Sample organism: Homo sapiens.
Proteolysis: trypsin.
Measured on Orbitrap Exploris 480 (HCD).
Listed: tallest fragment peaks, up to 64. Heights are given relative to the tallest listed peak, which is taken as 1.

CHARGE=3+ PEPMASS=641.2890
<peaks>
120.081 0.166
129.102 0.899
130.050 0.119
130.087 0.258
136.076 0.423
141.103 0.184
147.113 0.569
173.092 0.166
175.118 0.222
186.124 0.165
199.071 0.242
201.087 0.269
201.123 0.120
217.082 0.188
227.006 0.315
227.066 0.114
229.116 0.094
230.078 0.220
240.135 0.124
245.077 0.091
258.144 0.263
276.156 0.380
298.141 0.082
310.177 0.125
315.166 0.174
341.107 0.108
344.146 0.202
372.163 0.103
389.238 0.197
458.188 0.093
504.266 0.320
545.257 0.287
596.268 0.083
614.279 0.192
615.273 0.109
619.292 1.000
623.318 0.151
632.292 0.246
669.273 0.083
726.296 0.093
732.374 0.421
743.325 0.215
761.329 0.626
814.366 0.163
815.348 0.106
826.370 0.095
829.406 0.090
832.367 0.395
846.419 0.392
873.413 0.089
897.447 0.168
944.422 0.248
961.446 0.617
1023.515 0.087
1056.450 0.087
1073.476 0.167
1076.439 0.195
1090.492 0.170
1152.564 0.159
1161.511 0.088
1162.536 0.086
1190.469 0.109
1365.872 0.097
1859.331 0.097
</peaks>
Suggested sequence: (+57.02)-KETESEAEDNLDDLEK
Chance of being right: 0.85
Mods: carbamidomethylation on the N-terminus; Elemental formula: C77H124N20O37; Monoisotopic mass: 1920.8436 Da; Error: +0.8 ppm; Intensity explained: 73%; Cleavages seen: 14 of 15; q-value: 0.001; From protein: Serine/arginine repetitive matrix protein 1 (SRRM1, Q8IYB3); Protein positions: 870-885; Taxon: Homo sapiens; Measured neutral mass: 1920.845 Da; Order taken from the database: T3-E4
Assigned peaks: y5 (619.29) | y1-H2O (129.10) | b6 (761.33) | y8 (961.45) | y1 (147.11) | y6 (732.37) | b7 (832.37) | y7 (846.42) | y2 (276.16) | y4 (504.27) | b4 (545.26) | internal EA (201.09) | y2-H2O (258.14) | y1-NH3 (130.09) | y8-NH3 (944.42) | b5 (632.29) | internal ES-H2O (199.07) | internal DN (230.08) | b6-H2O (743.33) | internal LDD (344.15) | y3 (389.24) | b9 (1076.44) | b5-H2O (614.28) | internal ES (217.08) | b2 (315.17) | y9 (1090.49) | internal EA-CO (173.09) | b1 (186.12) | internal LD-CO (201.12) | internal ED-H2O (227.07) | b10 (1190.47) | b7-NH3 (815.35) | b6-H2O^2+ (372.16) | internal LD (229.12) | internal DNLD (458.19) | internal ED (245.08) | b2-NH3 (298.14)